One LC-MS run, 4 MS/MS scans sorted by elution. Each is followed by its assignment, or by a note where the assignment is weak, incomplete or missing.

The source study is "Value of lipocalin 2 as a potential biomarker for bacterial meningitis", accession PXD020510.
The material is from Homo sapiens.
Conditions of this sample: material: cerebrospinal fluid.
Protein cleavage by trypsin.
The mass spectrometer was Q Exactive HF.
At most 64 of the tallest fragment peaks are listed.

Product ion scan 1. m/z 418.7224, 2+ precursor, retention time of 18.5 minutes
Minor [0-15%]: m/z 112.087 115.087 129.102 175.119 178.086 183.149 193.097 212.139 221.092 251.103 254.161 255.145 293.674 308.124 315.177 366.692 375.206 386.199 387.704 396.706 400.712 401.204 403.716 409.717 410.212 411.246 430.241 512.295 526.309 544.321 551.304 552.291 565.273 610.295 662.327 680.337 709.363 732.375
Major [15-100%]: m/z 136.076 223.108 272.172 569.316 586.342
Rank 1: SYGTRPR, probability 0.95
Fragment annotation: immonium R-NH3 112.087, immonium Y 136.076, y1 175.119, internal YG-CO 193.097, internal YG 221.092, a2 223.108, b2 251.103, y2-H2O 254.161, y2-NH3 255.145, y2 272.172, y5++ 293.674, b3 308.124, internal GTR 315.177, y6-NH3++ 366.692, y6++ 375.206, precursor-H2O++ 409.717, precursor-NH3++ 410.212, y3-NH3 411.246, y4-NH3 512.295, b5 565.273, y5-NH3 569.316, y5 586.342, b6 662.327, y6-NH3 732.375

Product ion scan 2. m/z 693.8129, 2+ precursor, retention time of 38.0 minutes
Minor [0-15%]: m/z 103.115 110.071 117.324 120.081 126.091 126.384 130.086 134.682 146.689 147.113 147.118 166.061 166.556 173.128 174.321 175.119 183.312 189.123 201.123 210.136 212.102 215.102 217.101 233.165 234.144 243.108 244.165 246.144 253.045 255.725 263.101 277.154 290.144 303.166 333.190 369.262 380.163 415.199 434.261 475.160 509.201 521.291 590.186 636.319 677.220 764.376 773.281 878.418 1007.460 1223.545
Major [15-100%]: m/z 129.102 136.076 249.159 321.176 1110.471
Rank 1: YICENQDSISSK, probability 0.90
Fragment annotation: y1-H2O 129.102, y1-NH3 130.086, immonium Y 136.076, y1 147.113, internal SI-CO 173.128, internal SI 201.123, internal IC 217.101, y2 234.144, internal NQ 243.108, a2 249.159, b2 277.154, y3-H2O 303.166, y3 321.176, b3 380.163, y4 434.261, internal CENQ 475.160, b4 509.201, y5 521.291, y6 636.319, y7 764.376, y8 878.418, y9 1007.460, y10 1110.471, y11 1223.545

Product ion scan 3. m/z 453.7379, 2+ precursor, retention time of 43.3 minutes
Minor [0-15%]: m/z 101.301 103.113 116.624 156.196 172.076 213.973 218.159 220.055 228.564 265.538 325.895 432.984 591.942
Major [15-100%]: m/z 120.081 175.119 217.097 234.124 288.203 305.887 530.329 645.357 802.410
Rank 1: NFDEILR, probability 0.80
Fragment annotation: immonium F 120.081, y1 175.119, a2 234.124, y2 288.203, y4 530.329, y5 645.357

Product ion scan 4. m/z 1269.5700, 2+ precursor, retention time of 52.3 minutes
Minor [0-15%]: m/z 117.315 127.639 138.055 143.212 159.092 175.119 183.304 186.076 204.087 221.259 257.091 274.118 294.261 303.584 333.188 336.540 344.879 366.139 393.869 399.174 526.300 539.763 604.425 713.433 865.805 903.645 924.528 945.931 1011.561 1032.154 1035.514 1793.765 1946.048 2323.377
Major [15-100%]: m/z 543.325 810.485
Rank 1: WSGQTAICDNGAGYCSNPGIPIGTR, probability 0.90
Fragment annotation: immonium W 159.092, y1 175.119, b2 274.118, y3 333.188, y5-NH3 526.300, y5 543.325, y7 713.433, y8 810.485, y9 924.528, y19-NH3++ 945.931, y10 1011.561